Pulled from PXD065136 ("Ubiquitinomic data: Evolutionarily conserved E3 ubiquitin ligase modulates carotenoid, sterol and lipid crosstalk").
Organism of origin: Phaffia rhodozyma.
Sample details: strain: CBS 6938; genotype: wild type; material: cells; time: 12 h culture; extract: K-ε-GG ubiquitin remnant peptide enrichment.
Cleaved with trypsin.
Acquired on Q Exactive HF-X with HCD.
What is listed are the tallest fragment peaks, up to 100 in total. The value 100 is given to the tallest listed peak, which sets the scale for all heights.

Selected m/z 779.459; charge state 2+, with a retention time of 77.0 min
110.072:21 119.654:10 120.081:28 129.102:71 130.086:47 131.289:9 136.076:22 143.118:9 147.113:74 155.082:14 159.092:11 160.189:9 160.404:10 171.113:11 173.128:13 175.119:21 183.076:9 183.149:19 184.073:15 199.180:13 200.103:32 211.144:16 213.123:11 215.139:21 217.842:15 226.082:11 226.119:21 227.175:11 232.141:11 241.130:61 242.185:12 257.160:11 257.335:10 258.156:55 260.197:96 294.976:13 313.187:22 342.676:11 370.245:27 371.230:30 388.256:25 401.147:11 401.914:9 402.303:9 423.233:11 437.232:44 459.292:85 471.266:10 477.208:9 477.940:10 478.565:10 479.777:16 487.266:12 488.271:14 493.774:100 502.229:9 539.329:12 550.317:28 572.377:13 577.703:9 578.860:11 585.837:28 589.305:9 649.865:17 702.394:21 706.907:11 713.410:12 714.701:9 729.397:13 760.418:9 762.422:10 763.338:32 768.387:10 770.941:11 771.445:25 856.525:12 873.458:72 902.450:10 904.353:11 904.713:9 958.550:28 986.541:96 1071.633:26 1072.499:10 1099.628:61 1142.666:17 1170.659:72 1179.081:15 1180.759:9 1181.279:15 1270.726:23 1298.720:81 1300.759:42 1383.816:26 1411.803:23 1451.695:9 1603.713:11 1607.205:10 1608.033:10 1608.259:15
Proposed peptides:
- TRPIYAGNIIAQIK (confidence 0.98)
Calculated mass: 1556.9039 Da
Intensity explained: 67%
Cleavages seen: 8 of 13
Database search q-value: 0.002
Species: Phaffia rhodozyma
Assignments: 147.11 = y1+ +K | 260.20 = y2+ +I | 388.26 = y3+ +Q | 459.29 = y4+ +A | 572.38 = y5+ +I | 856.53 = y8+ +GNI | 1300.76 = y12+ | 258.16 = b2+ +TR | 702.39 = b6+ | 873.46 = b8+ +GN | 437.23 = b8++ | 986.54 = b9+ +I | 493.77 = b9++ | 1099.63 = b10+ +I | 550.32 = b10++ | 1170.66 = b11+ +A | 585.84 = b11++ | 1298.72 = b12+ +Q | 649.87 = b12++ | 1411.80 = b13+ +I | 129.10 = y1-H2O+ | 130.09 = y1-NH3+ | 242.19 = y2-H2O+ | 370.25 = y3-H2O+ | 371.23 = y3-NH3+ | 241.13 = b2-NH3+ | 958.55 = a9+ | 1071.63 = a10+ | 1142.67 = a11+ | 1270.73 = a12+ | 1383.82 = a13+ | 770.94 = p-NH3++ | 183.15 = internal PI-CO | 199.18 = internal II-CO | 200.10 = internal AQ | 211.14 = internal PI | 227.18 = internal II | 313.19 = internal IAQ | 136.08 = imm(Y)